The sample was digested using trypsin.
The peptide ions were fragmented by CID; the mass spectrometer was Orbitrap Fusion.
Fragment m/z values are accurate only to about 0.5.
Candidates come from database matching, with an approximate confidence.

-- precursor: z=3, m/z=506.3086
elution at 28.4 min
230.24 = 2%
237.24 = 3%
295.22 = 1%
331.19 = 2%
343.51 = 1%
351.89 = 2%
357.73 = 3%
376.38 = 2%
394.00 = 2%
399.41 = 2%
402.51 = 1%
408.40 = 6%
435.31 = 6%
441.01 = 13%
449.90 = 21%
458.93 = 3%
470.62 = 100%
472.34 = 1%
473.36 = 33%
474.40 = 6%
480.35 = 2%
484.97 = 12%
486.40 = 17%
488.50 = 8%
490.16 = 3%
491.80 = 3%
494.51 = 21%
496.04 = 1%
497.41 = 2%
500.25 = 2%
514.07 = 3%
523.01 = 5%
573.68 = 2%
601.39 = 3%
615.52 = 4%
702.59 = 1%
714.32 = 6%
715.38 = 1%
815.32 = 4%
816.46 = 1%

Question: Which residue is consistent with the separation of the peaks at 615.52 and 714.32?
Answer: Between the peaks lies a gap of 98.80, matching valine (V), for which the residue mass is 99.07.

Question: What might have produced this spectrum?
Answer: [TMT6plex]-GVTQVTTQPK[TMT6plex]
Est. probability: 0.99

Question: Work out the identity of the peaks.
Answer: 473.36 y2+; 449.90 b7-H2O++; 408.40 b6++; 714.32 b5+; 474.40 y2+ isotope; 523.01 b8++; 815.32 b6+; 615.52 b4+; 357.73 b5++; 458.93 b7++; 237.24 y2++; 601.39 y3+; 376.38 y1+; 715.38 b5+ isotope; 816.46 b6+ isotope

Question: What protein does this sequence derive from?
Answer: mRNA-capping enzyme (RNGTT, O60942), residues 240 to 249.